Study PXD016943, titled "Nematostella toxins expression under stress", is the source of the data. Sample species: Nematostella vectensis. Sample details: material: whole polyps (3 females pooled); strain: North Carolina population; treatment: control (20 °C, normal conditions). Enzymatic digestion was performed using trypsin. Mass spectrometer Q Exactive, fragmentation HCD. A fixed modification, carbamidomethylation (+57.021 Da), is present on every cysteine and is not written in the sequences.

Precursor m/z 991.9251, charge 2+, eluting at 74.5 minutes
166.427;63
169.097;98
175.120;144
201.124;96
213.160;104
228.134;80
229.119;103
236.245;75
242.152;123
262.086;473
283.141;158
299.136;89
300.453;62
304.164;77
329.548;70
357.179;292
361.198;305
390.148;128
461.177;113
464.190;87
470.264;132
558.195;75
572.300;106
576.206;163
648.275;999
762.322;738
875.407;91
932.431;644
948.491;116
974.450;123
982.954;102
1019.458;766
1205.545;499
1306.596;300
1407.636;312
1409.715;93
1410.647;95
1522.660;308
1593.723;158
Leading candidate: TCQADTTWSGINPSCER
Match confidence: 0.99
Theoretical neutral mass: 1981.8258 Da; Precursor mass error: +5.0 ppm; Matched intensity: 73%; Bonds covered: 14 of 16; Protein match: Sushi domain-containing protein (NEMVEDRAFT_v1g95035, A7RVR0); Location: 73-89
Peak annotations:
  648.275 y5
  1019.458 y9
  762.322 y6
  932.431 y8
  1205.545 y10
  262.086 b2
  1407.636 y12
  1522.660 y13
  1306.596 y11
  576.206 b5
  1593.723 y14
  175.120 y1
  390.148 b3
  461.177 b4
  875.407 y7
  299.136 int. NPS
  464.190 y3
  228.134 int. IN
  304.164 y2
  558.195 b5-H2O